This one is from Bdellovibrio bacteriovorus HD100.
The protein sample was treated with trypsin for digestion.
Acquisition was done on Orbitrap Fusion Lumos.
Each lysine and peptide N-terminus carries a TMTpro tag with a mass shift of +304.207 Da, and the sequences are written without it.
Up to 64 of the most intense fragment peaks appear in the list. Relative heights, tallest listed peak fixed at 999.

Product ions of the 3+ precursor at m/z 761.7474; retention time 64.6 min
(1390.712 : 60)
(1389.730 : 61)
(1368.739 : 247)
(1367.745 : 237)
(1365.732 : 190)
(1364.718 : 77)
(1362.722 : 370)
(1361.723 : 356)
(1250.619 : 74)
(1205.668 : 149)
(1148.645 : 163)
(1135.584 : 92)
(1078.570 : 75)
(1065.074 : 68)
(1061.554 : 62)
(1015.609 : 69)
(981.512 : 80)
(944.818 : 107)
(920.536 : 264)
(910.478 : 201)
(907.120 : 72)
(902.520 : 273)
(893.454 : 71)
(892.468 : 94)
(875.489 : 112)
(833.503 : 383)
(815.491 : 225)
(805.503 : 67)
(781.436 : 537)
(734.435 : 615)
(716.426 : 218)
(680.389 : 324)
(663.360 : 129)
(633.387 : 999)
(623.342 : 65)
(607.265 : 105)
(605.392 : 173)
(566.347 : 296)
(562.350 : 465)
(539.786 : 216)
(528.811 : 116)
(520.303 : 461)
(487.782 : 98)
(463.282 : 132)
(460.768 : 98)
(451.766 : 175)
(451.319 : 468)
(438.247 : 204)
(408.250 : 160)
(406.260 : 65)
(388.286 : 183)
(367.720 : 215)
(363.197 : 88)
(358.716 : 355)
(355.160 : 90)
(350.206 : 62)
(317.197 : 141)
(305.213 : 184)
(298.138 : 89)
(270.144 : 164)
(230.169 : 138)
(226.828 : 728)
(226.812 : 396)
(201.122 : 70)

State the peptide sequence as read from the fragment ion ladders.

For the precursor at m/z 761.7474 in charge state 3+, the neutral mass is 2282.220 Da.

For the y series, read from the C-terminus and start from water plus a proton (19.018):
y1 451.319: +432.301 = K(+304.21)
y2 566.347: +115.028 = D
y3 680.389: +114.042 = N
y4 781.436: +101.047 = T
y5 910.478: +129.042 = E
y6 981.512: +71.034 = A
y7 1078.570: +97.058 = P
y8 1135.584: +57.014 = G
y9 1250.619: +115.035 = D
Gap from the last y ion to MH+: 1032.61 = an open gap

b series from the N-terminal end, starting value H+ (1.007):
b1 406.260: +405.253 = T with the terminal +304.21
b2 520.303: +114.043 = N
b3 633.387: +113.084 = L/I
b4 734.435: +101.048 = T
b5 833.503: +99.068 = V
b6 920.536: +87.033 = S
b8 1148.645: +228.109 = a gap that could be D + L/I, or E + V, or M + P
b9 1205.668: +57.023 = G

b 920.536 plus y 1250.619 differs from the neutral mass plus two protons by 113.08 = L/I

Peptide match TNITVSLDGPAETNDK; calc. mass 2282.225 Da. These steps cannot tell L from I.

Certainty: very high, 99%
Peak assignments: 451.319 is y1 | 566.347 is y2 | 680.389 is y3 | 781.436 is y4 | 910.478 is y5 | 981.512 is y6 | 1078.570 is y7 | 539.786 is y7^2 | 1135.584 is y8 | 1250.619 is y9 | 406.260 is b1 | 520.303 is b2 | 633.387 is b3 | 734.435 is b4 | 833.503 is b5 | 920.536 is b6 | 1148.645 is b8 | 1205.668 is b9 | 663.360 is y3-NH3 | 892.468 is y5-H2O | 893.454 is y5-NH3 | 716.426 is b4-H2O | 815.491 is b5-H2O | 902.520 is b6-H2O | 1015.609 is b7-H2O | 605.392 is a3 | 805.503 is a5 | 201.122 is internal TV | 298.138 is internal PAE | 355.160 is internal GPAE | 305.213 is whole tag